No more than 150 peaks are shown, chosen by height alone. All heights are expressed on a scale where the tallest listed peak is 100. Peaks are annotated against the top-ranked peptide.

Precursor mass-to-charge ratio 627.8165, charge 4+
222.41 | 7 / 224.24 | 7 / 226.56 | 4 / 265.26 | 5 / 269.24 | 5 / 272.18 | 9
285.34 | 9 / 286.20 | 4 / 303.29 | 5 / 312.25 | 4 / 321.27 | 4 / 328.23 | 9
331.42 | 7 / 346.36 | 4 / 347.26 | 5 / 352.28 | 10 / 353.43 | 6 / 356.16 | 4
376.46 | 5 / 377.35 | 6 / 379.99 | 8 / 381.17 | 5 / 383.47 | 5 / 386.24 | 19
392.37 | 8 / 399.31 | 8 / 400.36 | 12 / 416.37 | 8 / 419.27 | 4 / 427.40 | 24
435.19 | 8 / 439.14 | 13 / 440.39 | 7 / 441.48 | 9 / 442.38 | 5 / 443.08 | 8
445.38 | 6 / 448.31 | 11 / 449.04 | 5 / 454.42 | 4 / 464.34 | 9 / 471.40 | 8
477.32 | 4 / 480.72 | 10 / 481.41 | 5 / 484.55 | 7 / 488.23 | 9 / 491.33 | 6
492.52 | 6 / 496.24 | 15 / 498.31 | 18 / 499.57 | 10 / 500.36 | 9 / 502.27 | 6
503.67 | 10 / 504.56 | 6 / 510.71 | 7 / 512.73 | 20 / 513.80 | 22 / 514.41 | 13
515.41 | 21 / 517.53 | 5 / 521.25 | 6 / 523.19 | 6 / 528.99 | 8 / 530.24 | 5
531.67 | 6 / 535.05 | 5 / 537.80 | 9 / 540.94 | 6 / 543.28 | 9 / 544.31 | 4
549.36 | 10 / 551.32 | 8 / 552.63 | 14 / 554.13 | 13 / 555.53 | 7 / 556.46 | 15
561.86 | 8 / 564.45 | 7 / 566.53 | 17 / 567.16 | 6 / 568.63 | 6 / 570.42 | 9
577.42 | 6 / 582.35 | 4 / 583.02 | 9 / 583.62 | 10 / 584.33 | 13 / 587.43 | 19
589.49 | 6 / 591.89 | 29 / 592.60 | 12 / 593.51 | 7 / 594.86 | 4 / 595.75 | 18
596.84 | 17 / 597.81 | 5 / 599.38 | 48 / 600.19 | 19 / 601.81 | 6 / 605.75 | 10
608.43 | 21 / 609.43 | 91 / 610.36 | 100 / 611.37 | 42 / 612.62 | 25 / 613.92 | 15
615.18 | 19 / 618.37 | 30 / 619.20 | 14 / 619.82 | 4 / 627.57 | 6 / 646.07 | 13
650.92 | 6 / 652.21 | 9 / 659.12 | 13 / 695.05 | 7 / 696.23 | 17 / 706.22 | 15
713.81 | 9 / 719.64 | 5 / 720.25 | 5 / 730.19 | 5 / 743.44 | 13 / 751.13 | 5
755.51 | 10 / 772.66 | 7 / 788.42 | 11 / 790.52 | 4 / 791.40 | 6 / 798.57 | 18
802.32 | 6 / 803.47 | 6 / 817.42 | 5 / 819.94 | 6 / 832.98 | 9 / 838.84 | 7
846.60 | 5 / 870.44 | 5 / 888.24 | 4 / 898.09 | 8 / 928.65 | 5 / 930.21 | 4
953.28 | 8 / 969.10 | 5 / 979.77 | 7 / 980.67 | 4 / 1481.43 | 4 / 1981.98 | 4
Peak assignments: none made
Candidate: not identified
Precursor neutral mass: 2507.237 Da

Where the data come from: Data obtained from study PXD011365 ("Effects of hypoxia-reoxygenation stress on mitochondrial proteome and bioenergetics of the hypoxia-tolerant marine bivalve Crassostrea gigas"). Organism(s): Magallana gigas. Sample conditions: material: gill mitochondria. The protease here was trypsin. Fragmentation type: CID. Fragment m/z values are accurate only to about 0.5.